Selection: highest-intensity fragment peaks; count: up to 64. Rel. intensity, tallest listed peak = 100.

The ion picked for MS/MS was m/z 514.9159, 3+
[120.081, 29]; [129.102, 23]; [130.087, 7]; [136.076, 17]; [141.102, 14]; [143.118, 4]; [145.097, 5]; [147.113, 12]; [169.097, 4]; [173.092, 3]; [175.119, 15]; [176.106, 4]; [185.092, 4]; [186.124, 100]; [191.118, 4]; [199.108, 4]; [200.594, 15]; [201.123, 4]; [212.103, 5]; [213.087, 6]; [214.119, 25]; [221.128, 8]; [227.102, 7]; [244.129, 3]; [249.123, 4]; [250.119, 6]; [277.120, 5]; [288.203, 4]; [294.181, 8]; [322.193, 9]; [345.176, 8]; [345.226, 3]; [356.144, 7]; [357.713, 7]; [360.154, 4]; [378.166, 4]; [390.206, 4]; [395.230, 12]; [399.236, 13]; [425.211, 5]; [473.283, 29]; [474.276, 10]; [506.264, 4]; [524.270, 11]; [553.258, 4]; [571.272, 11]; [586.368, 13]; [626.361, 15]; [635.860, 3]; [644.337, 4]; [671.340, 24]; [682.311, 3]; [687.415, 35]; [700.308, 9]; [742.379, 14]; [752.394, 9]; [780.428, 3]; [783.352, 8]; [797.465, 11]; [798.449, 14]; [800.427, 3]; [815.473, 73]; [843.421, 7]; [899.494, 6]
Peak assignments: Imm-F 120.081, y1-H2O 129.102, y1-NH3 130.087, y1 147.113, b3 2+ 173.092, b2-NH3 227.102, b2 244.129, y2 294.181, b3 345.176, int PEE 356.144, int FET-H2O 360.154, int FET 378.166, y3 395.230, y4-H2O 506.264, y4 524.270, b5-H2O 553.258, b5 571.272, y5 671.340, b6-H2O 682.311, b6 700.308, y6 742.379, b7-H2O 783.352, y7 843.421
Likeliest peptide: KDTPEETAFETFK
How sure: high
Modifications: none
Molecular formula: C69H103N15O25
Monoisotopic mass: 1541.7250 Da
Share of listed intensity explained: 30%
Bonds covered: 10 of 12
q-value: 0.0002
Precursor neutral mass: 1541.726 Da

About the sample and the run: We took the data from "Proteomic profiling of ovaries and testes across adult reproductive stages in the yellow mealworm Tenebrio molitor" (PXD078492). Sample species: Tenebrio molitor. Recorded for this sample: material: ovary; time: 1 days post-eclosion. Proteolytic enzyme: trypsin. Which instrument and fragmentation? Q Exactive HF and HCD.